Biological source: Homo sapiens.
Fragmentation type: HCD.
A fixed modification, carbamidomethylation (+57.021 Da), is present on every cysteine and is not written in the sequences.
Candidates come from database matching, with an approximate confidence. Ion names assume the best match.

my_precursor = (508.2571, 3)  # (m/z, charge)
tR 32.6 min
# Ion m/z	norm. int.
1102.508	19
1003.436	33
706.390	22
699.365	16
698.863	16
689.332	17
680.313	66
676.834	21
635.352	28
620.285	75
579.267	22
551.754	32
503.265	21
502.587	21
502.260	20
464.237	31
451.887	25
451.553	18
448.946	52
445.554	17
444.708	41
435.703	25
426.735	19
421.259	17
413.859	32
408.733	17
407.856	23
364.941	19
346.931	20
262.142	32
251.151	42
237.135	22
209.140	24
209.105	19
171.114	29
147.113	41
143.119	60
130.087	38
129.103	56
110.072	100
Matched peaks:
mz,ion
110.072,imm. H
620.285,y11++
680.313,y6
143.119,a2
129.103,y1-H2O
251.151,internal LH
444.708,y8++
147.113,y1
130.087,y1-NH3
1003.436,y9
551.754,y10++
413.859,y11+++
262.142,y2
464.237,y4
171.114,b2
635.352,b6
451.887,y12+++ isotope
435.703,y8-H2O++
209.140,internal HV-CO
579.267,y5
237.135,internal HV
706.390,b7
502.587,precursor-NH3+++
676.834,y12++
502.260,precursor-H2O+++
209.105,internal AH
1102.508,y10
451.553,y12+++
421.259,b4
Sequence: GLLHVDAHTDTTDK
Assignment confidence: 0.99
Chemical formula: C64H103N19O24; Bonds covered: 11 of 13